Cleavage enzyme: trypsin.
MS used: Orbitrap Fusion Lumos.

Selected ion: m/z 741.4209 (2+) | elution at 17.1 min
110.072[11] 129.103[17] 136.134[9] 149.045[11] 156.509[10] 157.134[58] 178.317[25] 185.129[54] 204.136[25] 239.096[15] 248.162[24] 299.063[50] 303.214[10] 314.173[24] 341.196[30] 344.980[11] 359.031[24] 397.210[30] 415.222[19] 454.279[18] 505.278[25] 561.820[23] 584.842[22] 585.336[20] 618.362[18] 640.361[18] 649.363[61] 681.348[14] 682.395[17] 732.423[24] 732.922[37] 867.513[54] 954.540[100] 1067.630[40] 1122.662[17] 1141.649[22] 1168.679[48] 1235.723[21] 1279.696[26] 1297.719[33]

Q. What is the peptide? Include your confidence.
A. AIETLSGKVELHGK [99%]

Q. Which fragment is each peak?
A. 110.072 (immonium H), 129.103 (y1-H2O), 157.134 (a2), 185.129 (b2), 204.136 (y2), 314.173 (b3), 341.196 (y3), 397.210 (b4-H2O), 415.222 (b4), 454.279 (y4), 584.842 (y11++), 640.361 (y12-H2O++), 649.363 (y12++), 682.395 (y6), 732.423 (p-H2O++), 732.922 (p-H2O++ M+1), 867.513 (y8), 954.540 (y9), 1067.630 (y10), 1141.649 (b11), 1168.679 (y11), 1279.696 (y12-H2O), 1297.719 (y12)

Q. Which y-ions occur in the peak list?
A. y2, y3, y4, y6, y8, y9, y10, y11 and y12.

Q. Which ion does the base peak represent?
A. m/z: 954.540 | Ion: y9 | Description: the last 9 residues (SGKVELHGK), charge 1+

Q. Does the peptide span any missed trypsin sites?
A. Number missed: 1, directly after K8.